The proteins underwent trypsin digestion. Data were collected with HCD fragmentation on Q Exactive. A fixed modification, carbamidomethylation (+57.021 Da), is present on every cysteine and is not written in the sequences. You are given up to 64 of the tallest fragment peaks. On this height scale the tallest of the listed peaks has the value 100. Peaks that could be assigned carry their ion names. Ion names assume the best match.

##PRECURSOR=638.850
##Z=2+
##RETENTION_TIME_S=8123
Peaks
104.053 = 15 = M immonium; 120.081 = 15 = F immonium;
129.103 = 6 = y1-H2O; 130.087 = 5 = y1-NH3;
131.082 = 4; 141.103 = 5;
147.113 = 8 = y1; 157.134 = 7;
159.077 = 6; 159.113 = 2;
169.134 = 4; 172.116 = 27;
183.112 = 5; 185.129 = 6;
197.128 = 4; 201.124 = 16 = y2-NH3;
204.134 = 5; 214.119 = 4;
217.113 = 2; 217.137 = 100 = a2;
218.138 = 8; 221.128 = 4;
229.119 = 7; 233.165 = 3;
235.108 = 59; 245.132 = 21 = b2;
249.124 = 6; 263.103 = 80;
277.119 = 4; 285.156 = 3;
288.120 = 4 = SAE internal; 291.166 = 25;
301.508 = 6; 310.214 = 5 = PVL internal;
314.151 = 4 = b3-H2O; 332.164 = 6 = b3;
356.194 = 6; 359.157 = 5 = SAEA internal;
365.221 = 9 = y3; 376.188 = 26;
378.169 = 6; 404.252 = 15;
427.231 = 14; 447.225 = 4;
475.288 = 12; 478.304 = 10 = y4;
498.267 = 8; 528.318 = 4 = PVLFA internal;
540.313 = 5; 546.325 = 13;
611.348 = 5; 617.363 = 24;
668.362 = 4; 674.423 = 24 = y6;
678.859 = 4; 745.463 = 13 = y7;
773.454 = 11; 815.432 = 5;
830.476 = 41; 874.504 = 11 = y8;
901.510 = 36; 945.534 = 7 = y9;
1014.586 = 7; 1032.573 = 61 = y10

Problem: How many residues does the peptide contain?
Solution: Peptide length = 12 residues.

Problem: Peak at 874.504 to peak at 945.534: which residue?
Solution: The gap is 71.030, which matches alanine (A), residue mass 71.037.

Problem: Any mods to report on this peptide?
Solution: No, there is none to report.

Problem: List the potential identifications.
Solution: MISAEAPVLFAK
How sure: 0.95

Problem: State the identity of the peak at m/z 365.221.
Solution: m/z 365.221, ion y3, the last 3 residues (FAK), charge 1+.

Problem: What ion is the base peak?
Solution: Identity of m/z 217.137: a2 - the first 2 residues (MI), charge 1+, minus CO.